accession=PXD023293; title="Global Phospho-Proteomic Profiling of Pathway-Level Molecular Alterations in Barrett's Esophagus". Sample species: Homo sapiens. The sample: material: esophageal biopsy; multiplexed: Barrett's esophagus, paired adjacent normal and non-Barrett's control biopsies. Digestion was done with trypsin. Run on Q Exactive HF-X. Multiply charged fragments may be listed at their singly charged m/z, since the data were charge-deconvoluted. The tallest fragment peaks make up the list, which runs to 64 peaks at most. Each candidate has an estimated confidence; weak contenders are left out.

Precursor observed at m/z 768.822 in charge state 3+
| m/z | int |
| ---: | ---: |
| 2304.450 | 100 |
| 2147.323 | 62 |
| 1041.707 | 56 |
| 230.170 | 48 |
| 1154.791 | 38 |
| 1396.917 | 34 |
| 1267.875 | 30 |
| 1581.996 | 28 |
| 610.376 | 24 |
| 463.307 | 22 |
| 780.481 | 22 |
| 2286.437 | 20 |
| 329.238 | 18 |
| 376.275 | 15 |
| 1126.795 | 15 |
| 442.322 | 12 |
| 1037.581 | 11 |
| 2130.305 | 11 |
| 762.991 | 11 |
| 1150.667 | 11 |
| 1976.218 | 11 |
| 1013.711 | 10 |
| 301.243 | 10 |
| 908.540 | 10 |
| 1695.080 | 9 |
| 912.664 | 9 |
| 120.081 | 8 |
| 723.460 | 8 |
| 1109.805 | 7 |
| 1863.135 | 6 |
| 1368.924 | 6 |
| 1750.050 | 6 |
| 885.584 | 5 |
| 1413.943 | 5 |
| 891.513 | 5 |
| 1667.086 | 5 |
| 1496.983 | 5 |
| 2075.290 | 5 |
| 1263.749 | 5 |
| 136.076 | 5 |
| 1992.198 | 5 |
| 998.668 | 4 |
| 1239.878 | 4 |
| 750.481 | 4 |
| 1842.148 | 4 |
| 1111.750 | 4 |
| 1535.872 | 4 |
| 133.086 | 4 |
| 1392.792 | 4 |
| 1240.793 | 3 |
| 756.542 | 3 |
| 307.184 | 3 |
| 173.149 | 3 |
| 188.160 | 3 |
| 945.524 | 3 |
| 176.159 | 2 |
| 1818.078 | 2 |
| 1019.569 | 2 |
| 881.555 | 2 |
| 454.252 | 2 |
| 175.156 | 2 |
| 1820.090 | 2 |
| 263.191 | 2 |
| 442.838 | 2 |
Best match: [TMT6plex]-VLLK[TMT6plex]EILEQGLFSK[TMT6plex] [confident]
Modifications: a TMT 6/10/11-plex tag on the N-terminus, a TMT 6/10/11-plex tag on K4 and a TMT 6/10/11-plex tag on K14
Theoretical neutral mass: 2303.4437 Da
Intensity explained: 77%
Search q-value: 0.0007
Source protein: Protein HTATIP2 (HTATIP2, Q9BUP3)
Taxon: Homo sapiens
Precursor neutral mass: 2303.444 Da
Residues the ladder does not order: none
Matched peaks: 120.081 (immonium F); 230.170 (cleaved tag); 301.243 (a_1); 329.238 (b_1); 376.275 (y_1); 442.322 (b_2); 463.307 (y_2); 610.376 (y_3); 723.460 (y_4); 762.991 (b_9(2+)); 780.481 (y_5); 891.513 (y_6-17); 908.540 (y_6); 912.664 (b_4); 1013.711 (a_5); 1019.569 (y_7-18); 1037.581 (y_7); 1041.707 (b_5); 1126.795 (a_6); 1150.667 (y_8); 1154.791 (b_6); 1239.878 (a_7); 1263.749 (y_9); 1267.875 (b_7); 1368.924 (a_8); 1392.792 (y_10); 1396.917 (b_8); 1581.996 (b_10); 1667.086 (a_11); 1695.080 (b_11); 1750.050 (y_11); 1842.148 (b_12); 1863.135 (y_12); 1976.218 (y_13); 2304.450 (prec)